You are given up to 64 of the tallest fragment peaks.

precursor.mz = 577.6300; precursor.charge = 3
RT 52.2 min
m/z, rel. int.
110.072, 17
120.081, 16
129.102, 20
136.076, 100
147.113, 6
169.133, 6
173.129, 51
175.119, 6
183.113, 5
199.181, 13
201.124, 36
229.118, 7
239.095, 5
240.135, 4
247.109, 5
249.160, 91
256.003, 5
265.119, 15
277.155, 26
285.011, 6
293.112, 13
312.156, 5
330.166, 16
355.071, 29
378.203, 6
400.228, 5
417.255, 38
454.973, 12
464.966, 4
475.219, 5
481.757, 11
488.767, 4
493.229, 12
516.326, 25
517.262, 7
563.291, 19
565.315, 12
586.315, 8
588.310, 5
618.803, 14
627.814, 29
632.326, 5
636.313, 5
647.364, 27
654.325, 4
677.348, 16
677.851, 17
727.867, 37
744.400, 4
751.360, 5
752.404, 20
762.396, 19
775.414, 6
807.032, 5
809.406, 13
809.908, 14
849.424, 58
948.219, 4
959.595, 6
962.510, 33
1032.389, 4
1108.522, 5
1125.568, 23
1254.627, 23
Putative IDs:
  LYTVEYLSN(deam)MVGGRK (confidence 99%)
Mods: deamidation on N9
Monoisotopic mass: 1729.8709 Da
Intensity explained: 79%
Bond coverage: 12 of 14
Measured neutral mass: 1729.868 Da
Stretches of unproven order: G12-R14
Peak identities:
147.113 → y1
417.255 → y4
516.326 → y5
647.364 → y6
762.396 → y7
849.424 → y8
962.510 → y9
481.757 → y9^2+
1125.568 → y10
563.291 → y10^2+
1254.627 → y11
627.814 → y11^2+
677.348 → y12^2+
727.867 → y13^2+
809.406 → y14^2+
277.155 → b2
378.203 → b3
129.102 → y1-H2O
400.228 → y4-NH3
618.803 → y11-H2O^2+
588.310 → b5-H2O
751.360 → b6-H2O
249.160 → a2
173.129 → int TV-CO
183.113 → int TV-H2O
201.124 → int TV
229.118 → int VE
247.109 → int YT-H2O
265.119 → int YT
293.112 → int EY
312.156 → int TVE-H2O
330.166 → int TVE
493.229 → int YTVE
136.076 → imm(Y)
677.851 → y12^2+ 13C
809.908 → y14^2+ 13C

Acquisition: The sample is from Homo sapiens. Digestion: trypsin. Fragmentation was done with HCD.